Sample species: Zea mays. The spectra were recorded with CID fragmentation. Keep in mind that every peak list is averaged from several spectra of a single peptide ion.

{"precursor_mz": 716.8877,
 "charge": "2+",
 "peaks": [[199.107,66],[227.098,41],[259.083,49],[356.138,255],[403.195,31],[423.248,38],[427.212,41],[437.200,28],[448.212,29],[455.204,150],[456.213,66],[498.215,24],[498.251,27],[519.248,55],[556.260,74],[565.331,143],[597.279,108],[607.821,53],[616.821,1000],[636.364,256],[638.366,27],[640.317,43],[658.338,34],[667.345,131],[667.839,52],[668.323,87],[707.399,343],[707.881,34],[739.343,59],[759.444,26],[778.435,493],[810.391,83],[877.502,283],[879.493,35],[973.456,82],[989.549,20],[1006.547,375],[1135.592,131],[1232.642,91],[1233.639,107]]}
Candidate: VTPEEVAAAAAYLK
How sure: high
Chemical formula: C65H105N15O21
Share of listed intensity explained: 86%
Cleavages seen: 10 of 13
Interpreted peaks: internal TP 199.107, internal PE 227.098, internal PEE 356.138, y3 423.248, b4 427.212, internal PEEV 455.204, internal PEEV+i 456.213, b5 556.260, y5 565.331, internal PEEVAA 597.279, y12-H2O^2 607.821, y12^2 616.821, y6 636.364, y13-H2O^2 658.338, y13^2 667.345, y13^2+i 667.839, y7 707.399, precursor-H2O^2 707.881, y8 778.435, y9 877.502, y10 1006.547, y11 1135.592, y12 1232.642, y12+i 1233.639